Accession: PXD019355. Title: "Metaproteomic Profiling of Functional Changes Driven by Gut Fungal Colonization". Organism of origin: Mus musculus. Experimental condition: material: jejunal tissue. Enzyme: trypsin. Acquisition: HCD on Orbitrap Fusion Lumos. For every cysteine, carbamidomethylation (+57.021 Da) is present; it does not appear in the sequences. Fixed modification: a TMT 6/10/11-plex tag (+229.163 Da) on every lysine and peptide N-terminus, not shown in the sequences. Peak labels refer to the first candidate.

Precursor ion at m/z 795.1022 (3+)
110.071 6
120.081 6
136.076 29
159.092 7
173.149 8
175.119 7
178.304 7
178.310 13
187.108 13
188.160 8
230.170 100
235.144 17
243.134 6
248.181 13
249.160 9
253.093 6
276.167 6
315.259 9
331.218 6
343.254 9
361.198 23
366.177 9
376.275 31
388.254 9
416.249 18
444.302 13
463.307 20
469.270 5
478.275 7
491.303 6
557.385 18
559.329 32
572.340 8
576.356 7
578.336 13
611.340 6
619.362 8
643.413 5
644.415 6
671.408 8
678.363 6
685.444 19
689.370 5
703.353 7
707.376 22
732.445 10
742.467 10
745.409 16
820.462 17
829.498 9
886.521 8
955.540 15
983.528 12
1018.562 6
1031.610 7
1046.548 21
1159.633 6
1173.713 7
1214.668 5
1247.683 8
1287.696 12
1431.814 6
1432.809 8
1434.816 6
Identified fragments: 136.076: Y immonium; 230.170: whole tag; 331.218: b1+; 376.275: y1+; 444.302: b2+; 463.307: y2+; 557.385: b3+; 578.336: y3+; 685.444: b4+; 689.370: y4-H2O+; 707.376: y4+; 742.467: b5+; 820.462: y5+; 829.498: b6+; 886.521: b7+; 983.528: y6+; 1018.562: a8+; 1046.548: b8+; 1159.633: b9+; 1287.696: b11+
Assignment: TLLQGSGCLAGIYLEDSK [0.99]
Modifications: only the fixed ones
Calculated monoisotopic mass: 2382.2870 Da
Matched intensity: 48%
Bond coverage: 16 of 17
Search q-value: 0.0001
Observed mass: 2382.285 Da
Stretches of unproven order: A10-G11